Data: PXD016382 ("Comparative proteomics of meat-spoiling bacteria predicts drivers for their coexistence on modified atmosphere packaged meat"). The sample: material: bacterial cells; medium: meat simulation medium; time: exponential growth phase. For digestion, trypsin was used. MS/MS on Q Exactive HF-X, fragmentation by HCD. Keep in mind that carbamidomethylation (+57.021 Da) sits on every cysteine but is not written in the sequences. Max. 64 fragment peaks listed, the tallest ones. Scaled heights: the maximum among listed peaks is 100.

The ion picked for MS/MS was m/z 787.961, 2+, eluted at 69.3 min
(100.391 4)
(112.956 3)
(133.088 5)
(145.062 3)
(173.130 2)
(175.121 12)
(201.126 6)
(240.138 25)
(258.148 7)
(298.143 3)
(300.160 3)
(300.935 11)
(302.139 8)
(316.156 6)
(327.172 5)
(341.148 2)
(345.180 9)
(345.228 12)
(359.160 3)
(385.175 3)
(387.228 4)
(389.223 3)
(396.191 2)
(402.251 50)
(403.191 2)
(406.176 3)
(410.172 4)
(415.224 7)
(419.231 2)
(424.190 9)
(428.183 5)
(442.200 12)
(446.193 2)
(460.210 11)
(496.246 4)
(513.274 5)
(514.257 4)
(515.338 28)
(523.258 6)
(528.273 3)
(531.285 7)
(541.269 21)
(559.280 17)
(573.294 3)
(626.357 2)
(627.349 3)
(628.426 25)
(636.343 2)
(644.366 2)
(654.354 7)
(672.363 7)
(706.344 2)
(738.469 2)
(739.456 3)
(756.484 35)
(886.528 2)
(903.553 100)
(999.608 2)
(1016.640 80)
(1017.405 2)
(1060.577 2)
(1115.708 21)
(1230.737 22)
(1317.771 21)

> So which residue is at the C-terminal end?
It is arginine (R).

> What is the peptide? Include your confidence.
GSLSDVIFQLIGGLR
Posterior probability: 99%

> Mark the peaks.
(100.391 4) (?)
(112.956 3) (?)
(133.088 5) (?)
(145.062 3) (b(2))
(173.130 2) (internal SL-28)
(175.121 12) (y(1))
(201.126 6) (internal SL)
(240.138 25) (b(3)-18)
(258.148 7) (b(3))
(298.143 3) (internal LSD-18)
(300.160 3) (?)
(300.935 11) (?)
(302.139 8) (internal SDV)
(316.156 6) (internal LSD)
(327.172 5) (b(4)-18)
(341.148 2) (?)
(345.180 9) (b(4))
(345.228 12) (y(3))
(359.160 3) (?)
(385.175 3) (?)
(387.228 4) (?)
(389.223 3) (internal IFQ)
(396.191 2) (?)
(402.251 50) (y(4))
(403.191 2) (internal SLSD)
(406.176 3) (?)
(410.172 4) (?)
(415.224 7) (internal LSDV)
(419.231 2) (?)
(424.190 9) (?)
(428.183 5) (?)
(442.200 12) (b(5)-18)
(446.193 2) (?)
(460.210 11) (b(5))
(496.246 4) (?)
(513.274 5) (?)
(514.257 4) (?)
(515.338 28) (y(5))
(523.258 6) (?)
(528.273 3) (?)
(531.285 7) (a(6))
(541.269 21) (b(6)-18)
(559.280 17) (b(6))
(573.294 3) (?)
(626.357 2) (?)
(627.349 3) (?)
(628.426 25) (y(6))
(636.343 2) (?)
(644.366 2) (a(7))
(654.354 7) (b(7)-18)
(672.363 7) (b(7))
(706.344 2) (?)
(738.469 2) (?)
(739.456 3) (y(7)-17)
(756.484 35) (y(7))
(886.528 2) (y(8)-17)
(903.553 100) (y(8))
(999.608 2) (y(9)-17)
(1016.640 80) (y(9))
(1017.405 2) (?)
(1060.577 2) (b(10))
(1115.708 21) (y(10))
(1230.737 22) (y(11))
(1317.771 21) (y(12))